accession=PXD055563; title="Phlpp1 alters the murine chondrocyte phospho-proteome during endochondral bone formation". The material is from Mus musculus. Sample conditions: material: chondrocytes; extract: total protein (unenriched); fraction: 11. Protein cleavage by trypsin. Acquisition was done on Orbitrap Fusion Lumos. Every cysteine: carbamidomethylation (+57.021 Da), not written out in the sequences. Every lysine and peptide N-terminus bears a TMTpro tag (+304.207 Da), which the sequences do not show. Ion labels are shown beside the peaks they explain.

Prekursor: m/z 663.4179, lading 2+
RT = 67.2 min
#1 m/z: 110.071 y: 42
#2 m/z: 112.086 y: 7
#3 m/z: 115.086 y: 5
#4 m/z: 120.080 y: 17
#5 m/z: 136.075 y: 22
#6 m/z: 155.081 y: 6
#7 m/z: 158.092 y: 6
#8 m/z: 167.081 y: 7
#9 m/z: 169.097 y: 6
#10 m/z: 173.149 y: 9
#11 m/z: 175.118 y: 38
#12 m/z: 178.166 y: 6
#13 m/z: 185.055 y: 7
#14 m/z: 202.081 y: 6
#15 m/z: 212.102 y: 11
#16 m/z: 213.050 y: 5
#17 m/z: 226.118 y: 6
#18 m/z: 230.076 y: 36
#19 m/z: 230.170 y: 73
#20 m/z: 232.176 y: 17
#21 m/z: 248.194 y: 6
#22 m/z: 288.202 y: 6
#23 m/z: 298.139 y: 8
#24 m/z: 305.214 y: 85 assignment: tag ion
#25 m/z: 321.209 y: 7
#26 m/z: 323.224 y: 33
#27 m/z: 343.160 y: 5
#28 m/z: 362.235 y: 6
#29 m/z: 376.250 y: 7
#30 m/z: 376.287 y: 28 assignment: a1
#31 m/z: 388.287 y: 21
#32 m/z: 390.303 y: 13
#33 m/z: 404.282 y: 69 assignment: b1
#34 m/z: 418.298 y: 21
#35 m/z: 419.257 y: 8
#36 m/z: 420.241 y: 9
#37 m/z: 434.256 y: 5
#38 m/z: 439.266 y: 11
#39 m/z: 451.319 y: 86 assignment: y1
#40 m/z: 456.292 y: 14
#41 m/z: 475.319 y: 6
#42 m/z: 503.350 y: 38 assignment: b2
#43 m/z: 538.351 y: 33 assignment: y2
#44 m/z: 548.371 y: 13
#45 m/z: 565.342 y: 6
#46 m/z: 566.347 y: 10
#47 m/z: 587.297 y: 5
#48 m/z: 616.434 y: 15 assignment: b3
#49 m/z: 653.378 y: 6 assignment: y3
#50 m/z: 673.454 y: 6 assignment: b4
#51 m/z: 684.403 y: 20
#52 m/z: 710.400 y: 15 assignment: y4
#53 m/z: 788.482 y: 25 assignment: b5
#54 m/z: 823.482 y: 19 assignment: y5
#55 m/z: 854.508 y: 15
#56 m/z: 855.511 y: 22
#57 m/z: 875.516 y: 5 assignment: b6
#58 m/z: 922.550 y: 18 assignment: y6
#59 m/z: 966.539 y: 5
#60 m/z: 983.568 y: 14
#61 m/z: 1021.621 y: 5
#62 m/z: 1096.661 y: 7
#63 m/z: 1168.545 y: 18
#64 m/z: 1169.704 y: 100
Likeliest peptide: VVLGDSK
Assignment confidence: 99%
Intensity explained: 37%; Organism: Mus musculus; Precursor neutral mass: 1324.821 Da